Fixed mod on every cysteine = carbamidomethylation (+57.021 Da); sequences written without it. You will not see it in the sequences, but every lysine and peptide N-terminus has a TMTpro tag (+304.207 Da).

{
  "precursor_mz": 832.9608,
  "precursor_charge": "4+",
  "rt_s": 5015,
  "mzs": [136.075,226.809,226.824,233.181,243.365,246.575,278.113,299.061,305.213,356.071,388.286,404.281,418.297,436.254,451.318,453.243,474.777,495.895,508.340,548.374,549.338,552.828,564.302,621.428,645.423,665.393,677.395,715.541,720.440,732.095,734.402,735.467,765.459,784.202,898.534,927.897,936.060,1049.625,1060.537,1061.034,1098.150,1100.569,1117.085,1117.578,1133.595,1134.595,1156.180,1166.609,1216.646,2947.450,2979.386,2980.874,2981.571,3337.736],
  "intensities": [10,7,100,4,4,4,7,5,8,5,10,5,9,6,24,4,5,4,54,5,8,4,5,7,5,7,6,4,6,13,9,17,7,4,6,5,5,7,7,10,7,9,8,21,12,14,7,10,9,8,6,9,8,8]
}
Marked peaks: 451.318 y1 | 508.340 y2 | 621.428 y3 | 735.467 y5 | 898.534 y6 | 436.254 b1 | 549.338 b2 | 677.395 b3 | 1133.595 b7 | 1060.537 b16^2 | 1117.085 b17^2 | 1166.609 b18^2 | 278.113 YGG internal | 136.075 Y immonium | 305.213 cleaved tag | 1061.034 b16^2+i | 1117.578 b17^2+i | 1134.595 b7+i
Assignment: MIQNNLDPVIAEHPENLVVYGGIGK (secure)
Modifications: only the fixed ones
Formula: C137[13C]14H244N34[15N]4O43S
Error: -0.2 ppm
Matched intensity: 42%
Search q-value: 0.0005
Organism: Bdellovibrio bacteriovorus
Measured neutral mass: 3327.814 Da
Residues the ladder does not order: N4-D7, P8-N16

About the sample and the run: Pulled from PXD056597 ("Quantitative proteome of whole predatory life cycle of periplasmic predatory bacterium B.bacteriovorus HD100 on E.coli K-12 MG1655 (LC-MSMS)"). The origin of the sample is Bdellovibrio bacteriovorus HD100. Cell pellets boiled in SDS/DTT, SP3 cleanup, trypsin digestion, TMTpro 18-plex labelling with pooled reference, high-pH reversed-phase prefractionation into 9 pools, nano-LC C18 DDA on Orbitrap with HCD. Conditions of this sample: strain: HD100 and K-12 MG1655; material: cell pellet; genotype: wild type; medium: Ca/HEPES buffer. The digesting enzyme was trypsin. Mass spectrometer: Orbitrap Fusion Lumos.